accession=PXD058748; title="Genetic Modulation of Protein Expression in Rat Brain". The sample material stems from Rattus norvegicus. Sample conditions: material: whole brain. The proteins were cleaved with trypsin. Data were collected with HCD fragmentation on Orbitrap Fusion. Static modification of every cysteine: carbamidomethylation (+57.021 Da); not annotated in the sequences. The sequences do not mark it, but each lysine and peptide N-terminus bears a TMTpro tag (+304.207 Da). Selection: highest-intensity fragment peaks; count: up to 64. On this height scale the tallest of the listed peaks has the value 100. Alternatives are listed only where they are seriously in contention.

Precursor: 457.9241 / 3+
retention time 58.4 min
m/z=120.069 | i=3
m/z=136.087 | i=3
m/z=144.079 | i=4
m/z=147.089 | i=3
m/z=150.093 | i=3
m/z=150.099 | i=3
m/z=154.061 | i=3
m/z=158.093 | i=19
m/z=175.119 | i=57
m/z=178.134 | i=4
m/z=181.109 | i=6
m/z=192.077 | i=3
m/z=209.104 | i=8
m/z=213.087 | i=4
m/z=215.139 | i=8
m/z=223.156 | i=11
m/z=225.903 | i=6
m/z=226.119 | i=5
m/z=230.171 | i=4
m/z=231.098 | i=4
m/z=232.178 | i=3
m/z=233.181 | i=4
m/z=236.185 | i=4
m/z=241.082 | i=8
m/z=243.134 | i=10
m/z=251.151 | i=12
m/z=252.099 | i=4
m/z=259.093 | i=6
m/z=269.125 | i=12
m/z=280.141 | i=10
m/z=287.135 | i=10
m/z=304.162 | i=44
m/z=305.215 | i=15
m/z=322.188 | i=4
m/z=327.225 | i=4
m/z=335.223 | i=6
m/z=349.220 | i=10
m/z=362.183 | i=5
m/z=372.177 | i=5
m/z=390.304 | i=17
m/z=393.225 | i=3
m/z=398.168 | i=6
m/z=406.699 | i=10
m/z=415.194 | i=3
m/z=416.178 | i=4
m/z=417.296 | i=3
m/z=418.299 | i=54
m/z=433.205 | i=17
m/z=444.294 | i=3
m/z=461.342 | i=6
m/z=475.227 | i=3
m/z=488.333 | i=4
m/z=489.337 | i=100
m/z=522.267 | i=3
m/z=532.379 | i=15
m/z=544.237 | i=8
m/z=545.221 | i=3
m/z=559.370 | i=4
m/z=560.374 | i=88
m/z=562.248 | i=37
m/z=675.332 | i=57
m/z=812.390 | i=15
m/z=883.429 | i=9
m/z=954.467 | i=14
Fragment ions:
| m/z | ion |
|---|---|
| 489.337 | b(2) |
| 560.374 | b(3) |
| 175.119 | y(1) |
| 675.332 | y(5) |
| 418.299 | b(1) |
| 304.162 | y(2) |
| 562.248 | y(4) |
| 158.093 | y(1)-NH3 |
| 433.205 | y(3) |
| 390.304 | a(1) |
| 305.215 | cleaved tag |
| 812.390 | y(6) |
| 532.379 | a(3) |
| 954.467 | y(8) |
| 251.151 | internal HL |
| 223.156 | internal HL-CO |
| 406.699 | y(6)(2+) |
| 287.135 | y(2)-NH3 |
| 280.141 | internal AAH |
| 349.220 | b(4)(2+) |
| 243.134 | internal LE |
| 883.429 | y(7) |
| 544.237 | y(4)-H2O |
| 215.139 | internal LE-CO |
| 241.082 | internal EE-H2O |
| 209.104 | internal AH |
| 181.109 | internal AH-CO |
| 461.342 | a(2) |
| 259.093 | internal EE |
| 372.177 | internal LEE |
| 231.098 | internal EE-CO |
| 416.178 | y(3)-NH3 |
| 322.188 | internal AHL |
| 393.225 | internal AAHL |
| 415.194 | y(3)-H2O |
| 545.221 | y(4)-NH3 |
Putative peptide: LAAHLEEER, 0.99
Mods: only the fixed ones
Elemental formula: C53[13C]7H99N15[15N]2O19
Calculated monoisotopic mass: 1370.7479 Da
Error: +1.9 ppm
Share of listed intensity explained: 86%
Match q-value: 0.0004
Taxon: Rattus norvegicus